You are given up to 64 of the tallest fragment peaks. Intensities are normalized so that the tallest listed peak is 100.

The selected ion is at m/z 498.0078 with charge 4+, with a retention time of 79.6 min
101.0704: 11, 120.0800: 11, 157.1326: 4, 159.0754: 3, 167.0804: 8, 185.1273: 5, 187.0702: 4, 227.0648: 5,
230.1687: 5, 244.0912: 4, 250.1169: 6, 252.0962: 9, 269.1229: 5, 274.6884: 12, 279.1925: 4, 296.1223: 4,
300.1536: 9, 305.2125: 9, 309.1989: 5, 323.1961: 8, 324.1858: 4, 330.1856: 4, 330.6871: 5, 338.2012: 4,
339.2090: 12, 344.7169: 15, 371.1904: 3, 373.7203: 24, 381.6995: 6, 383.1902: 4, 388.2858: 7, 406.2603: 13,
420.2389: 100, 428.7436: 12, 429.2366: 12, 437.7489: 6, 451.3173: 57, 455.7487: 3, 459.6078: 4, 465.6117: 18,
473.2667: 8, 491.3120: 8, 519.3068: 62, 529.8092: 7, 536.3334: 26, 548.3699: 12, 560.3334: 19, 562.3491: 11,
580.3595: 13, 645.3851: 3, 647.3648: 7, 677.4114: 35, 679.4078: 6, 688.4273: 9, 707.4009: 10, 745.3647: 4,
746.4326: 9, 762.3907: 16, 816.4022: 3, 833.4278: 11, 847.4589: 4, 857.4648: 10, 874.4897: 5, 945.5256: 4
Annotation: 451.3173 y1 | 580.3595 y2 | 677.4114 y3 | 339.2090 y3++ | 420.2389 b1 | 519.3068 b2 | 647.3648 b3 | 762.3907 b4 | 833.4278 b5 | 562.3491 y2-H2O | 746.4326 y4-H3PO4 | 373.7203 y4-H3PO4++ | 874.4897 y5-H3PO4 | 437.7489 y5-H3PO4++ | 945.5256 y6-H3PO4 | 473.2667 y6-H3PO4++ | 529.8092 y7-H3PO4++ | 745.3647 b4-NH3 | 816.4022 b5-NH3 | 491.3120 a2 | 157.1326 int AI-CO | 159.0754 int DA-CO | 185.1273 int AI | 187.0702 int DA | 244.0912 int QD | 300.1536 int DAI | 371.1904 int DAIA | 101.0704 imm(Q) | 305.2125 intact tag
Proposed peptide: (tmtpro)-DVQDAIAQS(ph)PEK(tmtpro), very strong
Theoretical neutral mass: 1988.0113 Da; Error: -4.6 ppm; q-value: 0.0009; Observed mass: 1988.002 Da

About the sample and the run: Experimental condition: fraction: 6. The protease used was trypsin. The spectra were recorded with HCD fragmentation.